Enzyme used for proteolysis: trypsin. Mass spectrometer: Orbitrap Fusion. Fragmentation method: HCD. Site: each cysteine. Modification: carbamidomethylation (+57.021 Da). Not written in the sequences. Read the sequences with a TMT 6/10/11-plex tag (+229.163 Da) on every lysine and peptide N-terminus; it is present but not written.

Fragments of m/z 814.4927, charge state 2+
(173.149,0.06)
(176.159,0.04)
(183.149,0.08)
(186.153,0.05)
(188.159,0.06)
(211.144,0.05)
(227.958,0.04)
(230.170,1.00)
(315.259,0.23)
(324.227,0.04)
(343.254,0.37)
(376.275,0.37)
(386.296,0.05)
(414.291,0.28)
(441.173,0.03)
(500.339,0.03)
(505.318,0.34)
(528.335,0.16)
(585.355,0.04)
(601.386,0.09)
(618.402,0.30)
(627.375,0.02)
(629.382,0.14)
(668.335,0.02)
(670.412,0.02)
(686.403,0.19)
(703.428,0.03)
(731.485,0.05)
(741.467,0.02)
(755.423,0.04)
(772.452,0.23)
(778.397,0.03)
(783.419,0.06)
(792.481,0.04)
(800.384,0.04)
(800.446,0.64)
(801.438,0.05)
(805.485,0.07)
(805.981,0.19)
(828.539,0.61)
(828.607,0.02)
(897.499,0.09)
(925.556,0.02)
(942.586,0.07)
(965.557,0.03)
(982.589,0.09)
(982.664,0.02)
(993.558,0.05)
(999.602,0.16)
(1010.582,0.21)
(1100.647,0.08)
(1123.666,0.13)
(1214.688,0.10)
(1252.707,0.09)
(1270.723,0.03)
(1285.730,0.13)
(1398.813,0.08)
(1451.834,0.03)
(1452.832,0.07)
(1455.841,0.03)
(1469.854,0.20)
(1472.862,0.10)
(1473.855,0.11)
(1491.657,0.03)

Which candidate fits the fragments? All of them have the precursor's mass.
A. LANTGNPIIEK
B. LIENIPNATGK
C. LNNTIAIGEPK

Candidate A: LANTGNPIIEK. The b and y ion matches total 20 for A, 4 for B and 4 for C.

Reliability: 0.99
Ion assignments: intact tag 230.170, b6+ 800.446, y5+ 828.539, b1+ 343.254, y1+ 376.275, y2+ 505.318, y3+ 618.402, b2+ 414.291, a1+ 315.259, a6+ 772.452, b8+ 1010.582, b5+ 686.403, prec-NH3++ 805.981, b3+ 528.335, y7+ 999.602, b4+ 629.382, y10+ 1285.730, b9+ 1123.666, y9+ 1214.688, a4+ 601.386, b10+ 1252.707, a8+ 982.589, b7+ 897.499, y8+ 1100.647, PI-CO internal 183.149, prec-H2O++ 805.485, y6+ 942.586, b6-NH3+ 783.419, a2+ 386.296, PI internal 211.144, y4+ 731.485, b8-NH3+ 993.558, PII internal 324.227, a3+ 500.339, y6-NH3+ 925.556